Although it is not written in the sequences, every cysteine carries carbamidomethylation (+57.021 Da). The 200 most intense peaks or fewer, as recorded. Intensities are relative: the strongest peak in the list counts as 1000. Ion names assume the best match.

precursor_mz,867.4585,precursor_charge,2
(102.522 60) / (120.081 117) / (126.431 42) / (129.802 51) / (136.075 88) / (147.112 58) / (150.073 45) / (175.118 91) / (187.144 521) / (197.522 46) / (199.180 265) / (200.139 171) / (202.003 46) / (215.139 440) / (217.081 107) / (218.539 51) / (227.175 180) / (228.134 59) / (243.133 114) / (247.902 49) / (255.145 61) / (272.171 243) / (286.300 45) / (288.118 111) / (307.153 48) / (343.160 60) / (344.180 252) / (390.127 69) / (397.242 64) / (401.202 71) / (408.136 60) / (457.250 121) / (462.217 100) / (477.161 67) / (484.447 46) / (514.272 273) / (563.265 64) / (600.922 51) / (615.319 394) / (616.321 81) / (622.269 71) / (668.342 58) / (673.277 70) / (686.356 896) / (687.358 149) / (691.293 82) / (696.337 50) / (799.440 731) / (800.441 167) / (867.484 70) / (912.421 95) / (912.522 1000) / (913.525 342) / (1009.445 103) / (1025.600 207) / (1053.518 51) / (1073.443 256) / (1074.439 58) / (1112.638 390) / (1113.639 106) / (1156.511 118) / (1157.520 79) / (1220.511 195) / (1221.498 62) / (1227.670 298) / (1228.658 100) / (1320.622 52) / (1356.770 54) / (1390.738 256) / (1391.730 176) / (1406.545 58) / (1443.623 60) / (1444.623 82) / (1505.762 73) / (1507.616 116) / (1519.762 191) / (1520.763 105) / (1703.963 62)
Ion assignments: 175.118 is y1 | 272.171 is y2 | 457.250 is y4 | 514.272 is y5 | 615.319 is y6 | 686.356 is y7 | 799.440 is y8 | 912.522 is y9 | 1025.600 is y10 | 1112.638 is y11 | 1227.670 is y12 | 1390.738 is y13 | 1519.762 is y14 | 215.139 is b2 | 344.180 is b3 | 622.269 is b5 | 255.145 is y2-NH3 | 668.342 is y7-H2O | 691.293 is b6-H2O | 187.144 is a2 | 199.180 is internal-IL-CO | 227.175 is internal-IL | 243.133 is internal-LE | 390.127 is internal-EYD-H2O | 408.136 is internal-EYD | 136.075 is Y immonium | 616.321 is y6 iso1 | 687.358 is y7 iso1 | 800.441 is y8 iso1 | 913.525 is y9 iso1 | 1113.639 is y11 iso1 | 1391.730 is y13 iso1 | 1520.763 is y14 iso1
Match: TLEYDSILIATGGQPR
Estimated confidence: 99%
Also possible: none close
Mods: none
Elemental formula: C76H124N20O26
Explained intensity: 71%
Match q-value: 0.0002

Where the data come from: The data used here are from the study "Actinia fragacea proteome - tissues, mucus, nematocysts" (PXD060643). This one is from Actinia fragacea. The protease used was trypsin. Instrument | Q Exactive HF.